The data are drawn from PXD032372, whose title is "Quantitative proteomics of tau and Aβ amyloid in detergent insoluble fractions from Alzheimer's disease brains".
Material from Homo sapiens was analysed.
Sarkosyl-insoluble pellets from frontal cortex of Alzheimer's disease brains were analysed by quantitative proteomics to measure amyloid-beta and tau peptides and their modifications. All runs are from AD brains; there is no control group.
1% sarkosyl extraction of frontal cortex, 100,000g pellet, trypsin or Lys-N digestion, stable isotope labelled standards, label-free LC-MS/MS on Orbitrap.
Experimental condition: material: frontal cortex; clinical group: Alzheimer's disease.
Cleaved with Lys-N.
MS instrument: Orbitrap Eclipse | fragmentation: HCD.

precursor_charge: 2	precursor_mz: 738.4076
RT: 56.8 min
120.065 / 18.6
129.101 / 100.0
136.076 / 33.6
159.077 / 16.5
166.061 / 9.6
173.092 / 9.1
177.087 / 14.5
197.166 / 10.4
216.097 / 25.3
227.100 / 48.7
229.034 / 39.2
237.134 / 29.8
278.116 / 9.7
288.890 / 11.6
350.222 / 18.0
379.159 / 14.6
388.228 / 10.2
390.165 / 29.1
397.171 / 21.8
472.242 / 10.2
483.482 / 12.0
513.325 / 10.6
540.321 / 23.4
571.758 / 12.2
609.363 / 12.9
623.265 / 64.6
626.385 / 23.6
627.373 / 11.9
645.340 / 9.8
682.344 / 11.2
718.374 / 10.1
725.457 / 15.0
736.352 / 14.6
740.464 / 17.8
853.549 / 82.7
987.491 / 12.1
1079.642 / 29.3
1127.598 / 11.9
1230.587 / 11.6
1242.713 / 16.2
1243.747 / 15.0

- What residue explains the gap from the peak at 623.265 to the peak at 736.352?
  The residue matching the gap of 113.087 is leucine or isoleucine (L/I), residue mass 113.084.

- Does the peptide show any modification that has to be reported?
  Negative.

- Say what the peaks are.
  120.065 -> y1 +T, 177.087 -> y2 +G, 397.171 -> y4 +YG, 623.265 -> y6 +PE, 736.352 -> y7 +L, 740.464 -> b7, 853.549 -> b8 +L, 1079.642 -> b10 +PE, 540.321 -> b10++, 1242.713 -> b11 +Y, 159.077 -> y2-H2O, 216.097 -> y3-H2O, 379.159 -> y4-H2O, 227.100 -> int PE, 390.165 -> int PEY, 136.076 -> imm Y

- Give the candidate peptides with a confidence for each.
  KVGDKVLLPEYGGT
Estimated probability: 99%